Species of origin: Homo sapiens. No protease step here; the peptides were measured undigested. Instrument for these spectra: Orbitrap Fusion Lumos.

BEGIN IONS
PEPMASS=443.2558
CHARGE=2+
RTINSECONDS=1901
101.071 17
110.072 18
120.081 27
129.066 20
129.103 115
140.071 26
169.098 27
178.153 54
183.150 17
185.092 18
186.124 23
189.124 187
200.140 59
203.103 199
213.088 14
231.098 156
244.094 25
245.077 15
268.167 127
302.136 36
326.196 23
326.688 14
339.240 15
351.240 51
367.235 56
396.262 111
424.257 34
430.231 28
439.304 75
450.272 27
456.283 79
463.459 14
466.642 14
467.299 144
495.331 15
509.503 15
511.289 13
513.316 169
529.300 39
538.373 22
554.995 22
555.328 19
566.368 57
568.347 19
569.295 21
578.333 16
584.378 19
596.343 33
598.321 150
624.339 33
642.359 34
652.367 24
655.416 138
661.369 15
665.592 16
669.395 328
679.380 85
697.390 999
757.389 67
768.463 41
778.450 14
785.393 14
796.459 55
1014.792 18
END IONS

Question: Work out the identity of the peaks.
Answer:
189.124 → y2 +VA
456.283 → y5 +PAV
584.378 → y6 +K
655.416 → y7 +A
231.098 → b2 +TE
302.136 → b3 +A
430.231 → b4 +K
598.321 → b6 +PA
697.390 → b7 +V
796.459 → b8 +V
213.088 → b2-H2O
679.380 → b7-H2O
778.450 → b8-H2O
203.103 → a2
669.395 → a7
768.463 → a8
169.098 → internal PA
200.140 → internal AK
268.167 → internal PAV
367.235 → internal PAVV
396.262 → internal KPAV

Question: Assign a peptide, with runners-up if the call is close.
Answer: TEAKPAVVA (confidence 99%)